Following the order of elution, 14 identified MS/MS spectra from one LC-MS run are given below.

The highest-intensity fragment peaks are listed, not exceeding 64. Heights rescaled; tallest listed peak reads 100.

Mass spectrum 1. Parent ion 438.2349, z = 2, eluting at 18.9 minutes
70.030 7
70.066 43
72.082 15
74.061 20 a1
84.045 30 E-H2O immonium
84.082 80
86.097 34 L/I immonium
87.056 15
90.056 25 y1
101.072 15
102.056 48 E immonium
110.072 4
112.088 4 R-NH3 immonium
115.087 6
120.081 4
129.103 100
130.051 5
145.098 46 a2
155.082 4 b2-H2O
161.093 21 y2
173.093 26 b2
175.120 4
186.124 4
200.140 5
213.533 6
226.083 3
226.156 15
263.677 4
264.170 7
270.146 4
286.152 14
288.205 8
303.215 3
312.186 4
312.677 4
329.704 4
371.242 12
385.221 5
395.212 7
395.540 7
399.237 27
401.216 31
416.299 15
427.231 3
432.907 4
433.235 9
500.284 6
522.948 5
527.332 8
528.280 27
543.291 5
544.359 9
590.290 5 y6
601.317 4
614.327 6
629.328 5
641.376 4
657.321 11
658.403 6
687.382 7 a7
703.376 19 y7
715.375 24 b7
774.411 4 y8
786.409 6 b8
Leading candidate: TAIRSGEAA
Estimated probability: 99%
Calculated mass: 874.4508 Da; Matched intensity: 35%; Residues whose order the peaks leave open: R4-E7
Probable co-eluting peptide: REIEENQKRI (3+), giving b2 286.152, y2 288.205, b3 399.237, y3 416.299, b4 528.280, y4 544.359, b5 657.321, y5 658.403

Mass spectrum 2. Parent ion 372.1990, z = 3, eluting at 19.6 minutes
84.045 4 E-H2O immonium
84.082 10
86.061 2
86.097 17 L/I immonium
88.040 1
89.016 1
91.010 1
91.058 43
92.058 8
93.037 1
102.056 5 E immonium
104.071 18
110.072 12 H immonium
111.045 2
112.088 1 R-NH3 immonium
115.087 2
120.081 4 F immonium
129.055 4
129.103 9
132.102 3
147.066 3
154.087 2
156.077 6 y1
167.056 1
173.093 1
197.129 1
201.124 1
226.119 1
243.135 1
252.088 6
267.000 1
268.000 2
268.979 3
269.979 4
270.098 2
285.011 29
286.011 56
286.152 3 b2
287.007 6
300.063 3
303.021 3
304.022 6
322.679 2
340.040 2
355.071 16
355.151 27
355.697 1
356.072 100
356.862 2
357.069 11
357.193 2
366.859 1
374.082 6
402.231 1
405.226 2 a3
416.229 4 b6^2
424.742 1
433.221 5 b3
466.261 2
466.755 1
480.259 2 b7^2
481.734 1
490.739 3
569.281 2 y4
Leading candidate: REFIERQH
Estimated probability: 90%
Calculated mass: 1113.5679 Da; Matched intensity: 14%; Residues whose order the peaks leave open: R1-E2, E5-R6

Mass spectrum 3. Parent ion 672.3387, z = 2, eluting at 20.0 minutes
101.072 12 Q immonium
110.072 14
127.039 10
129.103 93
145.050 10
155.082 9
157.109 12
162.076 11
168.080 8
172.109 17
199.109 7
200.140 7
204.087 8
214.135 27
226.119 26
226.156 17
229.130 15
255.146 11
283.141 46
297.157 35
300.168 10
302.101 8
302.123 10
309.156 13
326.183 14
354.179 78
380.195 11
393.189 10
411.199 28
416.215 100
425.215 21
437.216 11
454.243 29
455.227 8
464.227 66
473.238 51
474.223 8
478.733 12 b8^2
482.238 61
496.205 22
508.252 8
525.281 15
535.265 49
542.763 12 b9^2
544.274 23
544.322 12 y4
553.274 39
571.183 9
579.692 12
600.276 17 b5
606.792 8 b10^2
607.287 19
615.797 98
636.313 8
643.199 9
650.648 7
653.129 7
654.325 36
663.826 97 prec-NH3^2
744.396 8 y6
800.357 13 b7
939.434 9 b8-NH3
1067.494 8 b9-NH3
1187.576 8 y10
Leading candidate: REQGEAERQQL
Estimated probability: 90%
Calculated mass: 1342.6589 Da; Matched intensity: 14%; Residues whose order the peaks leave open: E2-E5, A6-E7

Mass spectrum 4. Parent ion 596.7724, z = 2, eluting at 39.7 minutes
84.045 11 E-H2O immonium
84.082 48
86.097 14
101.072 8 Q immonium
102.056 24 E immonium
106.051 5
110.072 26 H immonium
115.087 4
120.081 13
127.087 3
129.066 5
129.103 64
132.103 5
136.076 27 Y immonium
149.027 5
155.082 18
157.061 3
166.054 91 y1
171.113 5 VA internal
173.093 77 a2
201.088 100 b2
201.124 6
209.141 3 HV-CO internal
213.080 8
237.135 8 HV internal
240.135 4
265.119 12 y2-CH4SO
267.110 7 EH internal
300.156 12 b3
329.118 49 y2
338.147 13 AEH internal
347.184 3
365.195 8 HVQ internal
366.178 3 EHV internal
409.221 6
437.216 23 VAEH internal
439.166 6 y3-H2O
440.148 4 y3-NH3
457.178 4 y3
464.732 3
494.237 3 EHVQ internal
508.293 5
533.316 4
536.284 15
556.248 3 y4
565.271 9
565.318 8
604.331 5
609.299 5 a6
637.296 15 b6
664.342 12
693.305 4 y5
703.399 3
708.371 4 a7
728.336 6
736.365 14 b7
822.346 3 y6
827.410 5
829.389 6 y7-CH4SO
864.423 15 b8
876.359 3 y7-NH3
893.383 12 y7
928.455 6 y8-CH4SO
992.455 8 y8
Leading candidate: AEVAEHVQYM(ox)
Estimated probability: 99%
Calculated mass: 1191.5230 Da; Matched intensity: 68%; Residues whose order the peaks leave open: A1-E2

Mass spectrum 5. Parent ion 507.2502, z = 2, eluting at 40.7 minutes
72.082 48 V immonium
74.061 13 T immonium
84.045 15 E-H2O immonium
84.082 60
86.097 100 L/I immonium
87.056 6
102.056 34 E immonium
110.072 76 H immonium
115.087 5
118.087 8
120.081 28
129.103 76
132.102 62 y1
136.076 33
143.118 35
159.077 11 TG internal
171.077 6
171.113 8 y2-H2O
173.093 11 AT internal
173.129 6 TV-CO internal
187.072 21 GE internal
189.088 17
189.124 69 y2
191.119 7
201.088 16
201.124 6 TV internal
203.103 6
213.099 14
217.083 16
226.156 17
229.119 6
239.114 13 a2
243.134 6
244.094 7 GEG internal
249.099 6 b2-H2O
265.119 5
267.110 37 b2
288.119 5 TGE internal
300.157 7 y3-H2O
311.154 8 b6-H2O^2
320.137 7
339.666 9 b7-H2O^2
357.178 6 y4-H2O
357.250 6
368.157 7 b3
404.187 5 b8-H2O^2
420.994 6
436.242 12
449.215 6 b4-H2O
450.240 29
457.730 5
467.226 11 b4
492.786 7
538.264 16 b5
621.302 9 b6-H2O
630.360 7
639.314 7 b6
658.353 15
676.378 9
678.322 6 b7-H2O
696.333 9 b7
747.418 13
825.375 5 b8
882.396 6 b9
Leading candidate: HETVATGEGL
Estimated probability: 99%
Calculated mass: 1012.4825 Da; Matched intensity: 58%; Residues whose order the peaks leave open: H1-E2

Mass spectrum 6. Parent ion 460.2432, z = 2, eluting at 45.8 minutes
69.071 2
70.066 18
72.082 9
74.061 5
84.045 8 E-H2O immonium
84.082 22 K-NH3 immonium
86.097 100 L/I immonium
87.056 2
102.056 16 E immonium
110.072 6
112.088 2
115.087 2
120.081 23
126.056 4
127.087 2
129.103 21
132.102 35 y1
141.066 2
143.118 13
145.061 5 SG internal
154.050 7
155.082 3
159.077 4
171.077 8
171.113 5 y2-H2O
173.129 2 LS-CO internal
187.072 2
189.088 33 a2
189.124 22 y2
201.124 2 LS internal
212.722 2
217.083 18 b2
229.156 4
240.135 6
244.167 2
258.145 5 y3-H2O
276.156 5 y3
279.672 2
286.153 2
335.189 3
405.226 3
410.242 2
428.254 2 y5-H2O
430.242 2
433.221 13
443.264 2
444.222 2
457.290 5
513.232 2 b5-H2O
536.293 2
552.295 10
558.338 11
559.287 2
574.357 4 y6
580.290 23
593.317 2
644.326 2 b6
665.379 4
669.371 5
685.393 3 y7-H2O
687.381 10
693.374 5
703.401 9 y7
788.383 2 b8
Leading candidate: SEEKGLSGL
Estimated probability: 99%
Calculated mass: 918.4658 Da; Matched intensity: 54%; Residues whose order the peaks leave open: S1-E2, K4-L6

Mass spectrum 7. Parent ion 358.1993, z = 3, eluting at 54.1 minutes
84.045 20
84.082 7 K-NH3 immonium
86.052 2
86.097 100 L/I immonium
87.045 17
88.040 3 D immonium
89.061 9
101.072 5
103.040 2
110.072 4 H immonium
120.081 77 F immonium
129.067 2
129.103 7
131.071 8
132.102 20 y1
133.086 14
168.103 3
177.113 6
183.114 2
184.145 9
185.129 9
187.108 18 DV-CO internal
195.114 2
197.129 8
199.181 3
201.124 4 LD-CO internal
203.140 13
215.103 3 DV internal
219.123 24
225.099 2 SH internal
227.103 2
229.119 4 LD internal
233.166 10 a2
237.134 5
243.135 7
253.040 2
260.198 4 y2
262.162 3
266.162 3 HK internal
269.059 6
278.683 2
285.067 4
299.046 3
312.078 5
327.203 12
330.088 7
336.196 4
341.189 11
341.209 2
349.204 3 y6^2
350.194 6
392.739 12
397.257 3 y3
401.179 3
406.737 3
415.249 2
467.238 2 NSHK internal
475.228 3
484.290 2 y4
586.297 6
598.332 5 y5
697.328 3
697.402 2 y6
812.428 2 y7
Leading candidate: FLDVNSHKI
Estimated probability: 99%
Calculated mass: 1071.5713 Da; Matched intensity: 50%; Residues whose order the peaks leave open: F1-L2

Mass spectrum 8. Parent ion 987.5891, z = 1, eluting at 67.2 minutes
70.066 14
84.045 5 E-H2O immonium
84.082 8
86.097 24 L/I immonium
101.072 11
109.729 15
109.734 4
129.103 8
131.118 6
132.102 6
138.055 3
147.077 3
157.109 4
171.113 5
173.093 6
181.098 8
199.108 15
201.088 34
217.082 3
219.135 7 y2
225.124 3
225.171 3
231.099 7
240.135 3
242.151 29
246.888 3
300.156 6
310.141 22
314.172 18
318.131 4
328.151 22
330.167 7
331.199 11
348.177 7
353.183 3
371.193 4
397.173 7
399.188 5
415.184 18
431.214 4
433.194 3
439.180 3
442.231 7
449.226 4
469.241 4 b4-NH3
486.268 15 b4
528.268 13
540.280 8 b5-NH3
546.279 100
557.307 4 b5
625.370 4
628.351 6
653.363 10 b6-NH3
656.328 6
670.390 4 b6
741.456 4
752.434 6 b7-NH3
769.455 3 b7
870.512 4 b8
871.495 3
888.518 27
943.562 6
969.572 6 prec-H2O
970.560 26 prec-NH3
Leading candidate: RLSEAIVTV
Estimated probability: 99%
Calculated mass: 986.5760 Da; Matched intensity: 19%; Residues whose order the peaks leave open: R1-E4

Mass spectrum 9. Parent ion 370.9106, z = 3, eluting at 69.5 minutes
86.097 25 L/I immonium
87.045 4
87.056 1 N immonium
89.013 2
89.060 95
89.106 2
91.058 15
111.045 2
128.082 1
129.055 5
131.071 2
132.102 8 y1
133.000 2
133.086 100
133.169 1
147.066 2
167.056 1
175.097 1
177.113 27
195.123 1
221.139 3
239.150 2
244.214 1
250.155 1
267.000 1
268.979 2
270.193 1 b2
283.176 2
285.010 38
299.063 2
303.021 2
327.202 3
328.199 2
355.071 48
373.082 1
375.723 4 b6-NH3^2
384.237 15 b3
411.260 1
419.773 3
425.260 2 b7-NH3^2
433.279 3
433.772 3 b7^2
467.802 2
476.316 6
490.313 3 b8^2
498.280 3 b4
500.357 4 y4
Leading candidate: RLNNIRVLL
Estimated probability: 90%
Calculated mass: 1109.7033 Da; Matched intensity: 15%; Residues whose order the peaks leave open: R1-L2, R6-V7

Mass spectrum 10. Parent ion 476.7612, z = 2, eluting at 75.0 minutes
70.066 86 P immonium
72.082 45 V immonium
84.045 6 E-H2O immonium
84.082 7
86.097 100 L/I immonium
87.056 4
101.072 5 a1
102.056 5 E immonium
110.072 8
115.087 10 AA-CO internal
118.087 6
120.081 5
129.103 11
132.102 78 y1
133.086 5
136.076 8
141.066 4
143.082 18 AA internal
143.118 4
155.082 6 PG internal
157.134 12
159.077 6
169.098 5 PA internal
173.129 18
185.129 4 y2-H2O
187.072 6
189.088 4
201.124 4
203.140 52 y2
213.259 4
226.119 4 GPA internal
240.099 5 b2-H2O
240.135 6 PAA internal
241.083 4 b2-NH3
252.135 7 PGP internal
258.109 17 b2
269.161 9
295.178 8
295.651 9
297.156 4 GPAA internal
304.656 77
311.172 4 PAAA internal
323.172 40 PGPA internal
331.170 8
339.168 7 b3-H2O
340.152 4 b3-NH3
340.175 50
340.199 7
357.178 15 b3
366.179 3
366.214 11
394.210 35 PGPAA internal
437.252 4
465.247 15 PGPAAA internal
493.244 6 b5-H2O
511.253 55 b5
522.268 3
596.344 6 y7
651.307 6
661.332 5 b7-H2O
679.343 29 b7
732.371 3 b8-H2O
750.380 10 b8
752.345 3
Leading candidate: QEVPGPAAAL
Estimated probability: 99%
Calculated mass: 951.5025 Da; Matched intensity: 69%; Residues whose order the peaks leave open: Q1-E2, P4-G5, P6-A7

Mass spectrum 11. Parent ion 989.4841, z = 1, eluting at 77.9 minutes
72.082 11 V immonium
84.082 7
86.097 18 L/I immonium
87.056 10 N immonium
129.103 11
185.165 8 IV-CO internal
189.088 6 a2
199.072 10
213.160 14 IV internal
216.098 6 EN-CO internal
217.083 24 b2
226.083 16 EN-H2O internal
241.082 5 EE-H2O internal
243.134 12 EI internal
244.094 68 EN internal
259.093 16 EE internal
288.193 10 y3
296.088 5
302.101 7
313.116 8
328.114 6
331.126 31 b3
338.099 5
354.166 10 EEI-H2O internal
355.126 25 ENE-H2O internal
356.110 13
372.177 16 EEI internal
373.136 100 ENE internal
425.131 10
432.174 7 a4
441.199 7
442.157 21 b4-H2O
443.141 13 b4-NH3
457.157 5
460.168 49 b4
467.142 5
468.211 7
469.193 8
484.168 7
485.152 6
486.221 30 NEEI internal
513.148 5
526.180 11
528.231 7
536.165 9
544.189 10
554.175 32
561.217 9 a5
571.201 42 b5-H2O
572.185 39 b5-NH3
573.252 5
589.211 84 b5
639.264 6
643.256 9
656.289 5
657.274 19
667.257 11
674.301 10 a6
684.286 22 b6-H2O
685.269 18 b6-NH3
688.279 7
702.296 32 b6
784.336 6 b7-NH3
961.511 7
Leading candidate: SENEEIVGL
Estimated probability: 99%
Calculated mass: 988.4713 Da; Matched intensity: 74%; Residues whose order the peaks leave open: S1-E2, V7-L9

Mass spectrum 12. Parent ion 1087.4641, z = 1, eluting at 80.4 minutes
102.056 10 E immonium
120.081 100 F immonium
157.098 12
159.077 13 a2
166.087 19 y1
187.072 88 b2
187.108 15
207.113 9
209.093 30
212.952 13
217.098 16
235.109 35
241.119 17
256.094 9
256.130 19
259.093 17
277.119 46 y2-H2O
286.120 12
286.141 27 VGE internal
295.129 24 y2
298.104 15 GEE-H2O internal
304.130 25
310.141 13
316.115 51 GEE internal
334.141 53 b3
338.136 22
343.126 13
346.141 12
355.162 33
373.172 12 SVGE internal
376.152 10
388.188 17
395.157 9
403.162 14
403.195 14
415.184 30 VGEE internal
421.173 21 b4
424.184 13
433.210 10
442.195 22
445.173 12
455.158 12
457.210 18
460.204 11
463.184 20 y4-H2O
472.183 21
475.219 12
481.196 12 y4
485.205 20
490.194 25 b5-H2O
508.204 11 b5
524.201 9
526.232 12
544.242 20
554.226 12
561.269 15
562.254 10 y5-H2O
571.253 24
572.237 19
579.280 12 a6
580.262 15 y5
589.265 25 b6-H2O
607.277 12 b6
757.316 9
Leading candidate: GEFSSVGEEF
Estimated probability: 99%
Calculated mass: 1086.4506 Da; Matched intensity: 50%; Residues whose order the peaks leave open: G1-E2, G7-E8

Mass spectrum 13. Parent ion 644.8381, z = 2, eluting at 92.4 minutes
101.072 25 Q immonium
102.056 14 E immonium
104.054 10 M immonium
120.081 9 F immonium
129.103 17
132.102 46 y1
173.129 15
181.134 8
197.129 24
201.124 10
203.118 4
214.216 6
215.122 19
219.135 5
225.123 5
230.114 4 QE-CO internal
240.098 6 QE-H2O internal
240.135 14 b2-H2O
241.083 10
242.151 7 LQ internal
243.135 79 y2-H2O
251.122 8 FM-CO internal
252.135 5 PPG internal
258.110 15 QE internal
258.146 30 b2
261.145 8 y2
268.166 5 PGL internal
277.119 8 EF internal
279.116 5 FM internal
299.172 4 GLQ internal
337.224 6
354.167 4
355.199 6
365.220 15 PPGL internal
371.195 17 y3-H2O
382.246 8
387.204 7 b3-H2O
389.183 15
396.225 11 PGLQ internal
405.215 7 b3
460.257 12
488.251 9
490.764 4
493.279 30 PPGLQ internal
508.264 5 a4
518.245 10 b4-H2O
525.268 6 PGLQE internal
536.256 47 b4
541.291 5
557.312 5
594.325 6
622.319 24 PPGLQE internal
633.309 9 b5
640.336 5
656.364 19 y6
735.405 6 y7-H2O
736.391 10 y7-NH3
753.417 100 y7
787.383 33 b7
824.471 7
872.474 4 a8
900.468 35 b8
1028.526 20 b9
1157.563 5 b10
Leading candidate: KEFMPPGLQEL
Estimated probability: 99%
Calculated mass: 1287.6533 Da; Matched intensity: 77%; Residues whose order the peaks leave open: K1-E2, P6-G7

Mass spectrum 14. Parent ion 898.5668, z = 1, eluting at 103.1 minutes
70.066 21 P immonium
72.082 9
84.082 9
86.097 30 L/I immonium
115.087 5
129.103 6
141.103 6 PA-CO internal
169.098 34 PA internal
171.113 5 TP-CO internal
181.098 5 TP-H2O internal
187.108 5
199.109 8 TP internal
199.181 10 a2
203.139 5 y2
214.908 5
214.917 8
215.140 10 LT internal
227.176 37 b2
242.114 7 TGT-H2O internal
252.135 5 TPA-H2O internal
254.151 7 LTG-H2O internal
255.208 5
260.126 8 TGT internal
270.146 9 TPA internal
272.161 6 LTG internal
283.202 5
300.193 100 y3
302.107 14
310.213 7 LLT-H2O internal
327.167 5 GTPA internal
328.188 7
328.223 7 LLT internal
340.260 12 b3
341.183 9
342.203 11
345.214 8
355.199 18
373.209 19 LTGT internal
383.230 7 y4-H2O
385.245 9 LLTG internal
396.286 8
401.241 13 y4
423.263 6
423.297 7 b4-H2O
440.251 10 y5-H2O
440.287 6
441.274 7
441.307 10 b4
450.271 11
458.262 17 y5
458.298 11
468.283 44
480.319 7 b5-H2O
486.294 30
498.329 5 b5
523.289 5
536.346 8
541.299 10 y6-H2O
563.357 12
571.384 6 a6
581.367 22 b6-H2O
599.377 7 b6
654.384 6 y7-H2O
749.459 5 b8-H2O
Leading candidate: ILLTGTPAL
Estimated probability: 99%
Calculated mass: 897.5535 Da; Matched intensity: 65%; Residues whose order the peaks leave open: A8-L9

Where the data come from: Species sampled: Homo sapiens. HLA-I complexes immunoprecipitated with cross-linked W6/32 antibody from 10^8 cells, C18 desalting, iRT spike-in; Easy-nLC 1200 with 450 mm C18 column, 120 min gradient, Q Exactive HF-X, DDA Top20 and DIA. A protease was not used on the sample before the peptides were measured. Acquired with HCD fragmentation.